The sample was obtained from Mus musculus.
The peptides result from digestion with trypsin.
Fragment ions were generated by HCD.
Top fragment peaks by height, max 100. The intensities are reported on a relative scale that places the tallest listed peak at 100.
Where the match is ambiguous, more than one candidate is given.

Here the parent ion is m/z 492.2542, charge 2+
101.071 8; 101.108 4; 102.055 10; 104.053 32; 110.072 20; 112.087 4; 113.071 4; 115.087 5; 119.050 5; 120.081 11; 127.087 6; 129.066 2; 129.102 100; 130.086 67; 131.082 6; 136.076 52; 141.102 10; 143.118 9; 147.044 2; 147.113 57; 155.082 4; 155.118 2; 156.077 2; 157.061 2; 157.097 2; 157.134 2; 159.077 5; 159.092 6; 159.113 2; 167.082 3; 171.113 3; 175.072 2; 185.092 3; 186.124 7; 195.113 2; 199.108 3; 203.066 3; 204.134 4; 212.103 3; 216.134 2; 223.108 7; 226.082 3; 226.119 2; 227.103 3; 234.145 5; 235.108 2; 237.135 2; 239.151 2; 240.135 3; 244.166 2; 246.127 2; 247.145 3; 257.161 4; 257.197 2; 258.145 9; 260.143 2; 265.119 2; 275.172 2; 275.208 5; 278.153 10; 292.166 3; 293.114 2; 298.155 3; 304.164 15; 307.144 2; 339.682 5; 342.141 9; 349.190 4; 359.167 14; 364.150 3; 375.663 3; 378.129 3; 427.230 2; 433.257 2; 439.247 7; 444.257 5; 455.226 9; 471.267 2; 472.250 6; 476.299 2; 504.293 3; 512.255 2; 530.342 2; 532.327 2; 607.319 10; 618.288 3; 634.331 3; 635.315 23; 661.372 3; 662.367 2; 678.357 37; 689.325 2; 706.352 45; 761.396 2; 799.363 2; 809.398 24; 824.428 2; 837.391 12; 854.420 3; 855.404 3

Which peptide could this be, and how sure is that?
* SDRLYAMK (confident, 99%)

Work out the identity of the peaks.
101.108 is Imm-K, 104.053 is Imm-M, 112.087 is Imm-R-NH3, 129.102 is y1-H2O, 130.086 is y1-NH3, 136.076 is Imm-Y, 147.113 is y1, 175.072 is a2, 203.066 is b2, 235.108 is int(YA), 260.143 is y2-H2O, 278.153 is y2, 342.141 is b3-NH3, 349.190 is y3, 359.167 is b3, 433.257 is int(RLY), 444.257 is a4, 455.226 is b4-NH3, 472.250 is b4, 504.293 is int(RLYA), 512.255 is y4, 607.319 is a5, 618.288 is b5-NH3, 635.315 is b5, 678.357 is a6, 689.325 is b6-NH3, 706.352 is b6, 809.398 is a7, 837.391 is b7

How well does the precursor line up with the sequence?
The calculated m/z is 492.2526, so the error is +3.3 ppm.

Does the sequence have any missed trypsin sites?
The peptide has 1, after R3.

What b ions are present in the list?
b2, b3, b4, b5, b6 and b7.

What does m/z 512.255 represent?
It is y4 at m/z 512.255: the last 4 residues (YAMK), charge 1+.